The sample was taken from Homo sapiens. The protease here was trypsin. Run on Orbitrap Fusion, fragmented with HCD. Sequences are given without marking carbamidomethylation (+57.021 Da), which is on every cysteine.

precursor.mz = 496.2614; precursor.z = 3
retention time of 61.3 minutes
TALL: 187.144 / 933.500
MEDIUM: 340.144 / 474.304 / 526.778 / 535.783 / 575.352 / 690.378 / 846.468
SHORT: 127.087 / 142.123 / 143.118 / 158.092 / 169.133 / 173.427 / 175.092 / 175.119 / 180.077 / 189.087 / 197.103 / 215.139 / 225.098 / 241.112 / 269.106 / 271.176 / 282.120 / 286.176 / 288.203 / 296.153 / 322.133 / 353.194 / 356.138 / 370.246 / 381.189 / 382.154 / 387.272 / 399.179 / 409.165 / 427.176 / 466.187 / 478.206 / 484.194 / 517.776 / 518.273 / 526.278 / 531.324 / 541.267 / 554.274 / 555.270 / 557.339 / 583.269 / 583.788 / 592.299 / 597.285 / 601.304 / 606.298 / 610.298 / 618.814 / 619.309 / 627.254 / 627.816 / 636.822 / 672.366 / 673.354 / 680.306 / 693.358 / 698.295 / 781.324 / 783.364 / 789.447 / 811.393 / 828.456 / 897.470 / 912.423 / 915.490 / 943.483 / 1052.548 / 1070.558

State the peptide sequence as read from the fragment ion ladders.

Precursor at m/z 496.2614 and 3+, hence neutral mass 1485.762 Da.

Reading the y ions from the C-terminus, with water plus a proton (19.018) as the start:
y1 175.119: +156.101 = R
y2 288.203: +113.084 = L/I
y3 387.272: +99.069 = V
y4 474.304: +87.032 = S
y5 575.352: +101.048 = T
y6 690.378: +115.026 = D
y7 789.447: +99.069 = V
y8 846.468: +57.021 = G
y9 933.500: +87.032 = S
y10 1070.558: +137.058 = H
From the final y ion to the full peptide (MH+): 416.21 = a gap, not read here

With a proton (1.007) as the starting point, the b ladder from the N-terminus reads:
b2 215.139: +214.132 = perhaps L/I + T (order unknown)
b3 286.176: +71.037 = A
b5 554.274: +268.098 = perhaps H + M (order unknown)
b(n) 912.423: +358.149 = a gap, not read here

Across the two ladders, b 286.176 to the complement of y 1070.558: 131.04 = M

Result: [214.132]AMHSGVDTSVLR, incomplete where a mass is shown. L = Leu or Ile.

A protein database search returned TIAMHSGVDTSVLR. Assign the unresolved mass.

214.132: TI, 214.132 by calculation
Total: 1485.761 Da calculated, 1485.762 Da from the precursor.

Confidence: 99%
Assignments: 187.14 [a2] | 933.50 [y9] | 846.47 [y8] | 575.35 [y5] | 535.78 [y10²⁺] | 690.38 [y6] | 526.78 [y10-H2O²⁺] | 340.14 [internal AMH] | 474.30 [y4] | 1070.56 [y10] | 915.49 [y9-H2O] | 225.10 [internal HS] | 175.12 [y1] | 636.82 [y12²⁺] | 215.14 [b2] | 269.11 [internal MH] | 387.27 [y3] | 789.45 [y7] | 627.82 [y12-H2O²⁺] | 427.18 [internal AMHS] | 288.20 [y2] | 271.18 [y2-NH3] | 592.30 [y11-H2O²⁺] | 601.30 [y11²⁺] | 828.46 [y8-H2O] | 1052.55 [y10-H2O] | 381.19 [internal HSGV] | 672.37 [y6-H2O] | 241.11 [internal MH-CO] | 673.35 [y6-NH3] | 693.36 [y13²⁺] | 197.10 [internal HS-CO] | 557.34 [y5-H2O] | 282.12 [internal HSG] | 912.42 [b9] | 286.18 [b3] | 356.14 [internal MHS] | 158.09 [y1-NH3] | 189.09 [internal TS] | 370.25 [y3-NH3] | 554.27 [b5] | 526.28 [a5]